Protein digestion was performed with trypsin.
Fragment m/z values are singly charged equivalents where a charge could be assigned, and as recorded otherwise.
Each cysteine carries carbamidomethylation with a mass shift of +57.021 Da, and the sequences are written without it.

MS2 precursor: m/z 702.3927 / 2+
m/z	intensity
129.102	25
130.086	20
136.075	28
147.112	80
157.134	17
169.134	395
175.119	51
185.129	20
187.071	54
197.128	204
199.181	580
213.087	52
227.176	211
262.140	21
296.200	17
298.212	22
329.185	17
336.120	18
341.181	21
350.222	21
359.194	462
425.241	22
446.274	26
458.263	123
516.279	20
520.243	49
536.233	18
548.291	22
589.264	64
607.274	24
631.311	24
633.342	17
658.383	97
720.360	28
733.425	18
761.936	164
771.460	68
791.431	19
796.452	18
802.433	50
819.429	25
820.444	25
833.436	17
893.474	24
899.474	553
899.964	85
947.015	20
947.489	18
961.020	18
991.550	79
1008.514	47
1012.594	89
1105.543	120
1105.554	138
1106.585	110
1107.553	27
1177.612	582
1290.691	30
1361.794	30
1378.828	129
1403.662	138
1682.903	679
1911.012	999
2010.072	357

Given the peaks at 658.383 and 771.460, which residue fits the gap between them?
The gap comes to 113.077. The residue that fits is leucine or isoleucine (L/I), residue mass 113.084.

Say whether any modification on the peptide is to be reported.
Yes. To be listed: deamidation on N4.

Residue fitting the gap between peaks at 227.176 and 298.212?
Observed 71.036, residue mass 71.037, matched to alanine (A).

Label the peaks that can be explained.
| m/z | ion |
|---|---|
| 147.11 | y1 +K |
| 262.14 | y2 +D |
| 359.19 | y3 +P |
| 458.26 | y4 +V |
| 658.38 | y6 +SI |
| 771.46 | y7 +L |
| 991.55 | y9 +GY |
| 1106.59 | y10 +N[+0.9840] |
| 1177.61 | y11 +A |
| 1290.69 | y12 +I |
| 227.18 | b2 +II |
| 298.21 | b3 +A |
| 833.44 | b8 |
| 129.10 | y1-18 |
| 130.09 | y1-17 |
| 341.18 | y3-18 |
| 199.18 | a2 |
| 336.12 | N[+0.9840]GY internal |
| 425.24 | IVPD internal |
| 136.08 | imm(Y) |

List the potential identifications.
IIAN[+0.9840]GYLSIVPDK (confident)

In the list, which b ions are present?
b2, b3 and b8.

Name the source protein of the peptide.
Hemolin (LOC113507179, A0A7E5WY89, Trichoplusia ni), residues 430 to 442.

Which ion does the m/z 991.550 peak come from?
Identity of m/z 991.550: y9 - the last 9 residues (GYLSIVPDK), charge 1+.

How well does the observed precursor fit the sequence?
The calculated m/z is 702.3927, so the error is 0.0 ppm.